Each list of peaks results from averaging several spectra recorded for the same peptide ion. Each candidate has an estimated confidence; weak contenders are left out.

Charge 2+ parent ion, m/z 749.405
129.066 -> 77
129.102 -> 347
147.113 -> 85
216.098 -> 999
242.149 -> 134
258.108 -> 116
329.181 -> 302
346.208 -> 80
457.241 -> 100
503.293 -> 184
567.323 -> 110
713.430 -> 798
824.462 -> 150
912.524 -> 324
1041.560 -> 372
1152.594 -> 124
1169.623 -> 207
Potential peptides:
1. TNLQEAQPLGNGKK	confident
Modifications: none; Explained intensity: 97%; Protein: Outer membrane porin F (ompF, P02931); Location: 219-232; Protein's organism: Escherichia coli; Stretches of unproven order: T1-N2, A6-Q7, P8-L9, G10-K13
Marked peaks:
- 129.102: y1-H2O
- 147.113: y1
- 216.098: b2
- 242.149: LQ internal
- 258.108: QE internal
- 329.181: b3
- 457.241: b4
- 503.293: y5
- 567.323: PLGNGK internal
- 713.430: y7
- 824.462: y8-NH3
- 912.524: y9
- 1041.560: y10
- 1152.594: y11-NH3
- 1169.623: y11

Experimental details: Origin (species): Escherichia coli. Ion dissociation was performed by HCD.